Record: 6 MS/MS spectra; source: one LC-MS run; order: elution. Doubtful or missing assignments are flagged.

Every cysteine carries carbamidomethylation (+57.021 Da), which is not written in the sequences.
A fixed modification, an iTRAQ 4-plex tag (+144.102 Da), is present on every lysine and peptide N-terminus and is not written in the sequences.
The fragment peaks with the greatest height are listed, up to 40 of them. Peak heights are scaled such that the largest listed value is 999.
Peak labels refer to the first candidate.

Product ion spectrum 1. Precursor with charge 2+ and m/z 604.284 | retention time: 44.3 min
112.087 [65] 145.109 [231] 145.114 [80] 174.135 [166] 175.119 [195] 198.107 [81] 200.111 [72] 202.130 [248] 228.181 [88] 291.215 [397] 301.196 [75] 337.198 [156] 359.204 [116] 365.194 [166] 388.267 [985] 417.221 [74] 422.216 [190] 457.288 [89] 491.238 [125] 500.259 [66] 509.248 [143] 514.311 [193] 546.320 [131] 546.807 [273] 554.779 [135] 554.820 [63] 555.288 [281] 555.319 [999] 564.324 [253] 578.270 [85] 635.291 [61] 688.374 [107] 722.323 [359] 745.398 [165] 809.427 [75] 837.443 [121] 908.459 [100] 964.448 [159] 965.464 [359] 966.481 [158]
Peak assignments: 291.22 [y1]; 388.27 [y2]; 202.13 [b1]; 365.19 [b2]; 422.22 [b3]; 509.25 [b4]; 457.29 [y3-H3PO4]; 514.31 [y4-H3PO4]; 688.37 [y6-H3PO4]; 745.40 [y7-H3PO4]; 908.46 [y8-H3PO4]; 491.24 [b4-H2O]; 578.27 [b5-H2O]; 635.29 [b6-H2O]; 722.32 [b7-H3PO4]; 174.14 [a1]; 337.20 [a2]; 145.11 [cleaved tag]
Proposed peptide: GYGSSGS[Phospho]PK [0.98]
Source protein: USP6 N-terminal-like protein (Usp6nl, Q80XC3)
Position in protein: 698-706
Taxon: Mus musculus
Measured neutral mass: 1206.553 Da
Order taken from the database: S5-S7

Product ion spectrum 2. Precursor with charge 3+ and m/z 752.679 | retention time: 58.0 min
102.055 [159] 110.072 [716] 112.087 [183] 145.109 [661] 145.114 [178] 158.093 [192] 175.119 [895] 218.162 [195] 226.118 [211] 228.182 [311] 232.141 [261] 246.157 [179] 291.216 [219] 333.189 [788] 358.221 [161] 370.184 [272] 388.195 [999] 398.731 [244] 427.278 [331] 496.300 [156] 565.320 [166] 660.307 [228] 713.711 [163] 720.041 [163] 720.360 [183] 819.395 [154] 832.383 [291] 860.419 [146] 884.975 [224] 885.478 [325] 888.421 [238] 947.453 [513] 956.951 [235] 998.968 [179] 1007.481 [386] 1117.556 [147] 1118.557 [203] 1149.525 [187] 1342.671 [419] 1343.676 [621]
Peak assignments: 175.12 [y1]; 333.19 [y3]; 819.40 [y8]; 246.16 [b1]; 496.30 [b3]; 158.09 [y1-NH3]; 888.42 [y9-H3PO4]; 1149.53 [y12-H3PO4]; 956.95 [b17-H3PO4^2+]; 218.16 [a1]; 102.06 [imm. E]; 110.07 [imm. H]; 112.09 [imm. R-NH3]; 145.11 [cleaved tag]
Proposed peptide: THLENNRFGGS[Phospho]GSQVDSAR [0.85] / none of these [0.15]
Source protein: 26S proteasome non-ATPase regulatory subunit 2 (Psmd2, Q8VDM4)
Position in protein: 351-369
Taxon: Mus musculus
Measured neutral mass: 2255.015 Da
Order taken from the database: H2-L3, E4-S11, G12-D16, S17-A18

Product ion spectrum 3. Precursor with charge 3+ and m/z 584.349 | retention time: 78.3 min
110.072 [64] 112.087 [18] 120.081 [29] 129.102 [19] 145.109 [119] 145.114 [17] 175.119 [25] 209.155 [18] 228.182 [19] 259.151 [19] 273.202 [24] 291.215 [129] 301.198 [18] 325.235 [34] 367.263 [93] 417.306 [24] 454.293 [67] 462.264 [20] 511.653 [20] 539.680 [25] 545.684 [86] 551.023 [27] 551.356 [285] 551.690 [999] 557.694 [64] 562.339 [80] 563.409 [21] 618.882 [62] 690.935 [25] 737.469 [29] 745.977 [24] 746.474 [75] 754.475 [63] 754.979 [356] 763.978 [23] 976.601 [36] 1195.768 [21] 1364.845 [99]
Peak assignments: 291.22 [y1]; 563.41 [y2]; 367.26 [y4^2+]; 454.29 [y6^2+]; 417.31 [b1]; 209.16 [b1^2+]; 273.20 [y1-H2O]; 976.60 [y7-H3PO4]; 562.34 [y8-H3PO4^2+]; 618.88 [y9-H3PO4^2+]; 746.47 [b4-H3PO4]; 551.69 [precursor-H3PO4^3+]; 120.08 [imm. F]; 145.11 [cleaved tag]
Proposed peptide: KLFS[Phospho]SSGLKK [0.90] / KLFSSS[Phospho]GLKK [0.05]
Source protein: A-kinase anchor protein 12 (Akap12, Q9WTQ5)
Position in protein: 502-511
Taxon: Mus musculus
Measured neutral mass: 1750.025 Da
Order taken from the database: L2-S4, G7-L8

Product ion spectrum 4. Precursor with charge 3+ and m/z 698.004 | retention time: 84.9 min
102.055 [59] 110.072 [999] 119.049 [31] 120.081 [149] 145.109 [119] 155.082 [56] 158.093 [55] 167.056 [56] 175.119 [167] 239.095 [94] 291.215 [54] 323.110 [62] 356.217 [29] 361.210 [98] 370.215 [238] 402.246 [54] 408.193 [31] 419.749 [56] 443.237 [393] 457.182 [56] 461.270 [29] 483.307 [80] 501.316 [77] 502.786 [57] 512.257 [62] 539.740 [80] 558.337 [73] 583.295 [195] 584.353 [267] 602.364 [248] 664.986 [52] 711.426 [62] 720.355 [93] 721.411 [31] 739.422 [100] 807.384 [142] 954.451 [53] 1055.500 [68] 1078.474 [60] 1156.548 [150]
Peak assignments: 175.12 [y1]; 443.24 [y4]; 402.25 [b3]; 501.32 [b4]; 602.36 [b5]; 739.42 [b6]; 370.22 [b6^2+]; 419.75 [b7^2+]; 158.09 [y1-NH3]; 512.26 [y5-H3PO4]; 583.30 [y6-H3PO4]; 720.36 [y7-H3PO4]; 807.38 [y8-H3PO4]; 954.45 [y9-H3PO4]; 1055.50 [y10-H3PO4]; 1156.55 [y11-H3PO4]; 483.31 [b4-H2O]; 584.35 [b5-H2O]; 721.41 [b6-H2O]; 361.21 [b6-H2O^2+]; 461.27 [b8-H2O^2+]; 711.43 [a6]; 155.08 [PG internal]; 110.07 [imm. H]; 120.08 [imm. F]; 145.11 [cleaved tag]
Proposed peptide: LGSVTHVTTFSHAS[Phospho]PGNR [0.90]
Source protein: Smoothelin (Smtn, Q921U8)
Position in protein: 519-536
Taxon: Mus musculus
Measured neutral mass: 2090.990 Da
Order taken from the database: L1-S3, T8-S14, P15-N17

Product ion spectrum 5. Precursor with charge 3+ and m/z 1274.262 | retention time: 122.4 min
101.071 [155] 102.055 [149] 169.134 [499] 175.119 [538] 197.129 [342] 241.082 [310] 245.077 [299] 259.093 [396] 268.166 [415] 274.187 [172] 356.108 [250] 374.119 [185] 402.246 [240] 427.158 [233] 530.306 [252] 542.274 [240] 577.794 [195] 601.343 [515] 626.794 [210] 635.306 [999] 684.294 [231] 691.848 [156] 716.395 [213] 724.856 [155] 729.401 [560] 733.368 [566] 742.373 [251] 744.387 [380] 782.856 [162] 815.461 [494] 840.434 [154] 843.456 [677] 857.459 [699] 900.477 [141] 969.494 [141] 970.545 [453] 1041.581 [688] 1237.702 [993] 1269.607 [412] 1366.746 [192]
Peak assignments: 175.12 [y1]; 274.19 [y2]; 402.25 [y3]; 530.31 [y4]; 601.34 [y5]; 729.40 [y6]; 857.46 [y7]; 970.55 [y8]; 1041.58 [y9]; 1237.70 [y11]; 1366.75 [y12]; 744.39 [b6]; 843.46 [b7]; 900.48 [b8]; 684.29 [b12^2+]; 840.43 [y7-NH3]; 969.49 [b9-H3PO4]; 542.27 [b10-H3PO4^2+]; 577.79 [b11-H3PO4^2+]; 1269.61 [b12-H3PO4]; 635.31 [b12-H3PO4^2+]; 691.85 [b13-H3PO4^2+]; 742.37 [b14-H3PO4^2+]; 782.86 [b14-NH3^2+]; 716.40 [a6]; 815.46 [a7]; 169.13 [PV-CO internal]; 197.13 [PV internal]; 241.08 [EE-H2O internal]; 245.08 [ED internal]; 259.09 [EE internal]; 268.17 [PVA internal]; 356.11 [EED-H2O internal]; 374.12 [EED internal]; 101.07 [imm. Q]; 102.06 [imm. E]
Proposed peptide: RGNNSAVGS[Phospho]NADLTIEEDEEEEPVALQQAQQVR [0.99]
Source protein: Caveolae-associated protein 2 (Cavin2, Q63918)
Position in protein: 355-387
Taxon: Mus musculus
Measured neutral mass: 3819.764 Da
Order taken from the database: R1-A6, S9-D12, L13-E21, P23-V24

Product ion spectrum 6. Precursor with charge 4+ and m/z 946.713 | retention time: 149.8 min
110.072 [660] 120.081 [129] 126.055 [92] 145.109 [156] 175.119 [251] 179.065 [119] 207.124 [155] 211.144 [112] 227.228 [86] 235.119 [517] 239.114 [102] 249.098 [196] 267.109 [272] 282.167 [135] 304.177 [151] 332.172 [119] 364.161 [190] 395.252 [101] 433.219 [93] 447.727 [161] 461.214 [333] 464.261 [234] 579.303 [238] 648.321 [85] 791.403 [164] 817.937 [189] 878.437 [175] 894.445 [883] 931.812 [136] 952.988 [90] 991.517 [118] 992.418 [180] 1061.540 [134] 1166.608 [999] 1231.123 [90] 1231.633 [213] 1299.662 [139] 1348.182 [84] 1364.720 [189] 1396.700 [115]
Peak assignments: 175.12 [y1]; 464.26 [y4]; 791.40 [y7]; 878.44 [y8]; 991.52 [y9]; 1364.72 [y12]; 817.94 [y14^2+]; 1061.54 [y19^2+]; 1166.61 [y21^2+]; 1231.12 [y22^2+]; 1299.66 [y23^2+]; 1348.18 [y24^2+]; 1396.70 [y25^2+]; 282.17 [b1]; 395.25 [b2]; 992.42 [b7]; 579.30 [b4-H3PO4]; 894.45 [b7-H3PO4]; 447.73 [b7-H3PO4^2+]; 207.12 [PH-CO internal]; 211.14 [PL internal]; 235.12 [PH internal]; 239.11 [HE-CO internal]; 249.10 [HE-H2O internal]; 267.11 [HE internal]; 332.17 [PPH internal]; 364.16 [PHE internal]; 461.21 [PPHE internal]; 110.07 [imm. H]; 120.08 [imm. F]; 145.11 [cleaved tag]; 1231.63 [y22^2+ isotope]
Proposed peptide: HLS[Phospho]DSLDPPHEPLFAGPDRNPYLLSPTEAFAR [0.70] / HLSDS[Phospho]LDPPHEPLFAGPDRNPYLLSPTEAFAR [0.30]
Source protein: Disks large-associated protein 4 (Dlgap4, B1AZP2)
Position in protein: 11-42
Taxon: Mus musculus
Measured neutral mass: 3782.823 Da

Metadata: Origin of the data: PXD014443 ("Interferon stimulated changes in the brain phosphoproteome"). Taxonomy: Mus musculus. Experimental condition: material: primary astrocytes; extract: singly phosphorylated peptides; fraction: 2. The digestion used trypsin. These spectra were measured on Q Exactive.